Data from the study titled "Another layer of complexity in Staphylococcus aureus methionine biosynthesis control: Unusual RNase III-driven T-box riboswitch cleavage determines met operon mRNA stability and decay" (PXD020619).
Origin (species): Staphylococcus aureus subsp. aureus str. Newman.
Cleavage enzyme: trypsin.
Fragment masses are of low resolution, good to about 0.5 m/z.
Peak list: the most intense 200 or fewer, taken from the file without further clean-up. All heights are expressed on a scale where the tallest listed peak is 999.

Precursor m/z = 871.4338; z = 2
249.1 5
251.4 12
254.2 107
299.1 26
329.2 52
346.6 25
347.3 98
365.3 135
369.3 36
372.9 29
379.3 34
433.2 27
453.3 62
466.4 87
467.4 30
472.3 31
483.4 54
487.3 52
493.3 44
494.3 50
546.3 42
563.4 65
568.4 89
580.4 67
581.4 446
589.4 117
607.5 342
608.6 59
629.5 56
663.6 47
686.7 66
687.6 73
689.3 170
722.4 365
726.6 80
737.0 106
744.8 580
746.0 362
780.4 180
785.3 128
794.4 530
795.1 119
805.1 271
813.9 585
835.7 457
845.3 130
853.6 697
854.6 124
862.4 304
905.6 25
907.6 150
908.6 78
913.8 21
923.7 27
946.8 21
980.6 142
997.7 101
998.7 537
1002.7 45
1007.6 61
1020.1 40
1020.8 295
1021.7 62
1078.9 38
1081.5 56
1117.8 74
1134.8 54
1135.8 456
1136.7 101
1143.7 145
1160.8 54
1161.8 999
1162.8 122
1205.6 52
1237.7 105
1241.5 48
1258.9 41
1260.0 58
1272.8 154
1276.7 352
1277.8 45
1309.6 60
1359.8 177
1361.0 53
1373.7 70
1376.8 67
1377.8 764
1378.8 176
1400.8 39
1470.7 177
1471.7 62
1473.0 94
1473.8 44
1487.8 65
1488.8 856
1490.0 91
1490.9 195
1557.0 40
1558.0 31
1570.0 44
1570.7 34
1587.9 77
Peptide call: DK(+8)ITDYYLDHTDVK(+8) 99%
Monoisotopic mass: 1740.8541 Da
Precursor error: -0.6 ppm
Cleavages seen: 13 of 13
Protein: ATP-dependent Clp protease ATP-binding subunit ClpL (clpL, Q99R88)
Protein's organism: Staphylococcus aureus
Residues the ladder does not order: none
Peak labels:
254.2: y2
369.3: y3
607.5: y5
722.4: y6
835.7: y7
998.7: y8
1161.8: y9
1276.7: y10
1377.8: y11
1490.9: y12
813.9: y13^2
365.3: b3
466.4: b4
907.6: b7
1020.8: b8
1135.8: b9
568.4: b9^2
1272.8: b10
1373.7: b11
1488.8: b12
1587.9: b13
453.3: y4-NH3
589.4: y5-H2O
980.6: y8-H2O
1143.7: y9-H2O
1258.9: y10-H2O
1359.8: y11-H2O
1473.0: y12-H2O
805.1: y13-H2O^2
347.3: b3-H2O
563.4: b5-H2O
726.6: b6-H2O
1002.7: b8-H2O
1117.8: b9-H2O
1470.7: b12-H2O
1570.0: b13-H2O
581.4: b5 or y9^2
744.8: b6 or b12^2
862.4: precursor-H2O^2
467.4: b4 isotope
608.6: y5 isotope
908.6: b7 isotope
1021.7: b8 isotope
1136.7: b9 isotope
1162.8: y9 isotope
1277.8: y10 isotope
1378.8: y11 isotope
1490.0: b12 isotope